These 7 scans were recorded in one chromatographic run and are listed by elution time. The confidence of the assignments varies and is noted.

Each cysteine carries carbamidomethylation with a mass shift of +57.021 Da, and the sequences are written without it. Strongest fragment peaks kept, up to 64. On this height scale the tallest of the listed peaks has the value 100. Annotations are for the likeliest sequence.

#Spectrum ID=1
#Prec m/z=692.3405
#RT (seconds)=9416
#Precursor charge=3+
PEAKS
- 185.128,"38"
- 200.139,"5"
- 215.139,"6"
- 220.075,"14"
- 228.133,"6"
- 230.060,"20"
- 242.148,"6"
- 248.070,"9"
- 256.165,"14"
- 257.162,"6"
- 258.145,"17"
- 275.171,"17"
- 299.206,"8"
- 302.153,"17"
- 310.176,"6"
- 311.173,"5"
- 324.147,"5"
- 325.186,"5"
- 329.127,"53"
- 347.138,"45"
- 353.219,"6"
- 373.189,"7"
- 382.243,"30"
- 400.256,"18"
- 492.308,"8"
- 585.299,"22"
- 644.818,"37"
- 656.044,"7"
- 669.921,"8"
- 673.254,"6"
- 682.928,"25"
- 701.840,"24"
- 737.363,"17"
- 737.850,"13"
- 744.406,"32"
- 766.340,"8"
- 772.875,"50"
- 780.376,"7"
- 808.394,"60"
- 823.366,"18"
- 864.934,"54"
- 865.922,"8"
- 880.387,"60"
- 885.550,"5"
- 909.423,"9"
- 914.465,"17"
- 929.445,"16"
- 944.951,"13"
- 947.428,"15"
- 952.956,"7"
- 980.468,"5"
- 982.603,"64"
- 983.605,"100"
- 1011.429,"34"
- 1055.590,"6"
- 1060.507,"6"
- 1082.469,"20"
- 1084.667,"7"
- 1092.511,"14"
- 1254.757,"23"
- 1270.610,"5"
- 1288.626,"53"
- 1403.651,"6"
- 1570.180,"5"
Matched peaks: [(310.176, "y2+ +YK"), (929.445, "y7+"), (1092.511, "y8+ +Y"), (1288.626, "y10+ +PV"), (644.818, "y10++"), (701.840, "y11++ +N"), (737.363, "y12++ +A"), (772.875, "y13++ +A"), (808.394, "y14++ +A"), (864.934, "y15++ +L"), (914.465, "y16++ +V"), (248.070, "b2+ +CS"), (347.138, "b3+ +V"), (1270.610, "y10-H2O+"), (230.060, "b2-H2O+"), (329.127, "b3-H2O+"), (220.075, "a2+"), (256.165, "int(LAA)"), (311.173, "int(NPV)")]
Best candidate: CSVLAAANPVYGRYDQYK (almost certain, 99%)
Matched intensity: 41%
Precursor neutral mass: 2074.000 Da

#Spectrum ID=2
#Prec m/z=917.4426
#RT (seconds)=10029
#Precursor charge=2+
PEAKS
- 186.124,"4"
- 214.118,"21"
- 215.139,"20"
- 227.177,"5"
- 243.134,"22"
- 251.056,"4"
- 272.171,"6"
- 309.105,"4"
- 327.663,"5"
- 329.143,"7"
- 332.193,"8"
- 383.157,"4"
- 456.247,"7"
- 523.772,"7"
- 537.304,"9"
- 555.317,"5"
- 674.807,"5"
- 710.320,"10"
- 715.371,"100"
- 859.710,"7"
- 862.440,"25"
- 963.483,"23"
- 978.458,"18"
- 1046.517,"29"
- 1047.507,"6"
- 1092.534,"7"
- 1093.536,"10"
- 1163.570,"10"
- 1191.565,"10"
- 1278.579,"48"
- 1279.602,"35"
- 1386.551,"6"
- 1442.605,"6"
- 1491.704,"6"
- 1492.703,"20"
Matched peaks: [(332.193, "y3+ +GQK"), (715.371, "y7+"), (862.440, "y8+ +F"), (963.483, "y9+ +T"), (1092.534, "y10+ +E"), (1163.570, "y11+ +A"), (1278.579, "y12+ +D"), (1491.704, "y14+ +NV"), (243.134, "b2+ +EL"), (456.247, "b4+ +VN"), (555.317, "b5+ +V"), (537.304, "b5-H2O+"), (215.139, "a2+"), (186.124, "int(VN-CO)"), (214.118, "int(VN)"), (329.143, "int(NVD)"), (1093.536, "y10+ isotope"), (1492.703, "y14+ isotope")]
Best candidate: ELVNVDAETFPGTQGQK as its M+1 isotope (highly likely, 90%)
Matched intensity: 68%
Precursor neutral mass: 1832.871 Da (M+1 peak)

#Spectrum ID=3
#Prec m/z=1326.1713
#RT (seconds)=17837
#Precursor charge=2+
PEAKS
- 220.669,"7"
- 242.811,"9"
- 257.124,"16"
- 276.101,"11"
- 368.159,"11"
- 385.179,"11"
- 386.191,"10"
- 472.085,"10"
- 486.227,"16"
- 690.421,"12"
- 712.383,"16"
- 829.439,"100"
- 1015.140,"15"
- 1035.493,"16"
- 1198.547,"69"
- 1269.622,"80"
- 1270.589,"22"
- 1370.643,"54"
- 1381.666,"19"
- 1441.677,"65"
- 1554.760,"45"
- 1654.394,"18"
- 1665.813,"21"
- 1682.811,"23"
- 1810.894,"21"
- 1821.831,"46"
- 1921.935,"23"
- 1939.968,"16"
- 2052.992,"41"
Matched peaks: [(690.421, "y6+"), (1035.493, "y9+ +DDD"), (1198.547, "y10+ +Y"), (1370.643, "y12+ +TA"), (1441.677, "y13+ +A"), (1554.760, "y14+ +L"), (1682.811, "y15+ +Q"), (1810.894, "y16+ +Q"), (486.227, "b4+"), (1665.813, "y15-NH3+"), (1921.935, "y17-NH3+"), (257.124, "int(QQ)"), (385.179, "int(QQQ)")]
Best candidate: TQQQLLQQQLATAYDDDTTSLLR as its M+1 isotope (about even, 55%); TQQQLLQ(deam)QQLATAYDDDTTSLLR (less likely, 30%)
The extra dalton could be deamidation or an isotope peak.
Precursor neutral mass: 2650.328 Da (M+1 peak)

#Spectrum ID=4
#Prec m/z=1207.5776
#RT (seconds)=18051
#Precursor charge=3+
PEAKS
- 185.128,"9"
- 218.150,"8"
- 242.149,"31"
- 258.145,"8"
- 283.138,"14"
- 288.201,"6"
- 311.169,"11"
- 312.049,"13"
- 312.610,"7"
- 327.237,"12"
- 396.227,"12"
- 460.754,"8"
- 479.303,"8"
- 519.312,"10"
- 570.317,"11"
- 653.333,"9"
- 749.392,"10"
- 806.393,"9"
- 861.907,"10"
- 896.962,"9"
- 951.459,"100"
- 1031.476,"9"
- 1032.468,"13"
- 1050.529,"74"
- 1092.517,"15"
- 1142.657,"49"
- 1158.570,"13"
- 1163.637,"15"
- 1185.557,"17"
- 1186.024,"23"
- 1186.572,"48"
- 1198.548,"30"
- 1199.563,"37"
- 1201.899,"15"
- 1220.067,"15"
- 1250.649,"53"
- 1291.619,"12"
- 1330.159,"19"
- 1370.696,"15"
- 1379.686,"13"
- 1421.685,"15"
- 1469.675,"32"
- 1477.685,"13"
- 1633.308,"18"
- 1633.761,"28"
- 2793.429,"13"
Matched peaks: [(218.150, "y2+ +AK"), (519.312, "y5+ +TSI"), (749.392, "y7+ +TE"), (951.459, "y9+ +SD"), (1050.529, "y10+ +V"), (1250.649, "y12+ +SL"), (1379.686, "y13+ +E"), (1469.675, "y26++"), (1633.761, "y29++ +SQI"), (185.128, "b2+ +LA"), (242.149, "b3+ +G"), (570.317, "b6+ +LSQ"), (1477.685, "y14-NH3+"), (1201.899, "precursor-NH3+++"), (258.145, "int(GLS)")]
Best candidate: LAGLSQITNQLHTFNDVCNN(deam)ESLVSDTETSIAK (less likely, 20%); LAGLSQITNQLHTFN(deam)DVCNNESLVSDTETSIAK (less likely, 20%); LAGLSQITN(deam)QLHTFNDVCNNESLVSDTETSIAK (less likely, 20%); LAGLSQITNQLHTFNDVCN(deam)NESLVSDTETSIAK (less likely, 15%)
Too few site-determining ions to place the modification firmly.
Precursor neutral mass: 3619.711 Da

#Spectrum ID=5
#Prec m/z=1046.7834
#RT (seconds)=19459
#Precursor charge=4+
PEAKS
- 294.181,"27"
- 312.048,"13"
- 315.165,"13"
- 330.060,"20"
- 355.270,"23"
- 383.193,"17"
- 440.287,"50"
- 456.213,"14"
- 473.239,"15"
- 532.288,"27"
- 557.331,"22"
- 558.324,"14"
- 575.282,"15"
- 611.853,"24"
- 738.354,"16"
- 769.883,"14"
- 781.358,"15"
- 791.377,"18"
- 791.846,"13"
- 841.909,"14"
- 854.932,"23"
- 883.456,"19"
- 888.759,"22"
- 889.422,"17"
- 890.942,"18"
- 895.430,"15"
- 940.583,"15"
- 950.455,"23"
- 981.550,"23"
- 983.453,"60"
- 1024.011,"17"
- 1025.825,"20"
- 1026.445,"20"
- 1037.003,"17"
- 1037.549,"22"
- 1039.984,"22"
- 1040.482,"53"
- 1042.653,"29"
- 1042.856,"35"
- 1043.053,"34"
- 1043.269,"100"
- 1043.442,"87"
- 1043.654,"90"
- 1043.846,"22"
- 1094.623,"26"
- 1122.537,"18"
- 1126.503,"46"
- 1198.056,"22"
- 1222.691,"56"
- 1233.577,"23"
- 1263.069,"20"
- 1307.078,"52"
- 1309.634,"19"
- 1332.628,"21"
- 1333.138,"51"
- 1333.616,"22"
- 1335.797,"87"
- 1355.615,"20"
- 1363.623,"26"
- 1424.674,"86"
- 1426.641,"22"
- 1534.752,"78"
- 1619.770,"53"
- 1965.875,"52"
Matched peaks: [(738.354, "y5+"), (1424.674, "y11+"), (1965.875, "y16+"), (983.453, "y16++"), (1039.984, "y17++ +L"), (1198.056, "y20++ +TSQ"), (1233.577, "y21++ +A"), (1332.628, "y23++ +PT"), (888.759, "y23+++"), (355.270, "b3+ +KII"), (981.550, "b9+"), (1222.691, "b11+ +LQ"), (611.853, "b11++"), (1335.797, "b12+ +L"), (383.193, "int(PSPT)"), (1040.482, "y17++ isotope"), (1333.138, "y23++ isotope")]
Best candidate: KIIPTLEEGLQLPSPTATSQLPLESDAVECLNYQHYK as its M+1 isotope (highly likely, 85%)
Matched intensity: 33%
Precursor neutral mass: 4183.104 Da (M+1 peak)

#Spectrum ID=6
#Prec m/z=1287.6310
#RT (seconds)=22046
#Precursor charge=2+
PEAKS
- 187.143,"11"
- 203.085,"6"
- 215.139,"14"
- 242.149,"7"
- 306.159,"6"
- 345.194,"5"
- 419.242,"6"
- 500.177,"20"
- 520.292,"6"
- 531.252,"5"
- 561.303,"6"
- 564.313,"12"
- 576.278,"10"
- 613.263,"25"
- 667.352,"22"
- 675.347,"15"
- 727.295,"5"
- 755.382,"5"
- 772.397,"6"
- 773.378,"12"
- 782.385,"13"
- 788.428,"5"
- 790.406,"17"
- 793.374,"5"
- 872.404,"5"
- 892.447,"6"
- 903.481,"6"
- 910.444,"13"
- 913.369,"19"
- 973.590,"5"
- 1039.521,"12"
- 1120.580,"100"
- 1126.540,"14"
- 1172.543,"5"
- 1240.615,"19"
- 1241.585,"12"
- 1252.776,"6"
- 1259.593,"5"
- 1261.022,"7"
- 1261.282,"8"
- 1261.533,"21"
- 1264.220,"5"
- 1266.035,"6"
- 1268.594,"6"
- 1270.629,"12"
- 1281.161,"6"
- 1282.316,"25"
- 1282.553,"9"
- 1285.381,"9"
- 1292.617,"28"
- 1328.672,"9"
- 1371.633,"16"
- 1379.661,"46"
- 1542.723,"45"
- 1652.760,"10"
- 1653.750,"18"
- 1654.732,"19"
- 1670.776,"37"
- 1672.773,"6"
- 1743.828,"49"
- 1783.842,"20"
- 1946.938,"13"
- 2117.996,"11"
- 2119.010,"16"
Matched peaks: [(306.159, "y2+ +MR"), (419.242, "y3+ +L"), (520.292, "y4+ +T"), (667.352, "y5+ +F"), (782.385, "y6+ +D"), (910.444, "y7+ +Q"), (1120.580, "y9+ +PL"), (1292.617, "y11+ +GD"), (1379.661, "y12+ +S"), (1542.723, "y13+ +Y"), (1670.776, "y14+ +Q"), (1783.842, "y15+ +I"), (892.447, "y15++"), (1946.938, "y16+ +Y"), (2117.996, "y18+ +GN"), (215.139, "b2+ +TI"), (790.406, "b7+"), (903.481, "b8+ +I"), (1652.760, "y14-H2O+"), (1653.750, "y14-NH3+"), (772.397, "b7-H2O+"), (773.378, "b7-NH3+"), (187.143, "a2+"), (242.149, "int(LQ)"), (2119.010, "y18+ isotope")]
Best candidate: TILQGNYIQYSGDPLQDFTLMR as its M+1 isotope (highly likely, 90%)
Matched intensity: 53%
Precursor neutral mass: 2573.247 Da (M+1 peak)

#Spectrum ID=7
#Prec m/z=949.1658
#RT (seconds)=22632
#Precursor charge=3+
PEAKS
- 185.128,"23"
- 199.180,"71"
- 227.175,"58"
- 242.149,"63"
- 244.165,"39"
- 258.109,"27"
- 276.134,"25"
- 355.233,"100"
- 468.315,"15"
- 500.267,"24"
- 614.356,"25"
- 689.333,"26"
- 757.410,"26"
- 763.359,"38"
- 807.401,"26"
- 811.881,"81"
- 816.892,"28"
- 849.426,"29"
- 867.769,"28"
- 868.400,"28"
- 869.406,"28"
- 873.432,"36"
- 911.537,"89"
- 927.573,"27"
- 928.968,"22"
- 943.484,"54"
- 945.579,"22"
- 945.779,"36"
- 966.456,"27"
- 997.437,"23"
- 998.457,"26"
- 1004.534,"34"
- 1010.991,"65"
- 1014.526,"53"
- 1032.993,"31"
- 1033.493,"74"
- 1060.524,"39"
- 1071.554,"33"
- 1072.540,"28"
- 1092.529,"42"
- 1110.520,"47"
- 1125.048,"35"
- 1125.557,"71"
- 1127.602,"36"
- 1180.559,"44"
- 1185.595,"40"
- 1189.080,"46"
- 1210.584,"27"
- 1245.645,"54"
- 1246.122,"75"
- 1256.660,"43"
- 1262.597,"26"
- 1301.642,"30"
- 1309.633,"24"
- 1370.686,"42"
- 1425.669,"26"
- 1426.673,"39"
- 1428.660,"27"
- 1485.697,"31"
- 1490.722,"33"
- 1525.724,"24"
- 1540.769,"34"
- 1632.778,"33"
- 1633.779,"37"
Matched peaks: [(244.165, "y2+ +PK"), (614.356, "y5+ +QNK"), (911.537, "y8+ +PSL"), (1071.554, "y9+ +C"), (1185.595, "y10+ +N"), (1256.660, "y11+ +A"), (1370.686, "y12+ +N"), (1485.697, "y13+ +D"), (1632.778, "y14+ +F"), (816.892, "y14++"), (873.432, "y15++ +L"), (1010.991, "y17++ +FQ"), (1060.524, "y18++ +V"), (1125.048, "y19++ +E"), (1189.080, "y20++ +Q"), (1245.645, "y21++ +L"), (1309.633, "y22++ +Q"), (227.175, "b2+ +LL"), (355.233, "b3+ +Q"), (468.315, "b4+ +L"), (928.968, "y16-NH3++"), (1180.559, "y20-NH3++"), (199.180, "a2+"), (242.149, "int(LQ)"), (258.109, "int(QE)"), (276.134, "int(FQ)"), (1125.557, "y19++ isotope"), (1633.779, "y14+ isotope")]
Best candidate: LLQLQEVFQLFDNANCPSLQNKPK as its M+1 isotope (highly likely, 90%)
Matched intensity: 50%
Precursor neutral mass: 2844.476 Da (M+1 peak)

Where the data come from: Source organism: Homo sapiens. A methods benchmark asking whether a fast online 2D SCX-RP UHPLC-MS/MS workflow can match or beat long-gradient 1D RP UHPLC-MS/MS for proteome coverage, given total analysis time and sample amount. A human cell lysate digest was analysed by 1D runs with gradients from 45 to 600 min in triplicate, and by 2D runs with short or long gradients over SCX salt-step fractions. The sample: material: cell lysate tryptic digest; method: 1D RP UHPLC-MS/MS, 480 min gradient. Protease for the digest: trypsin. The data were collected using HCD fragmentation.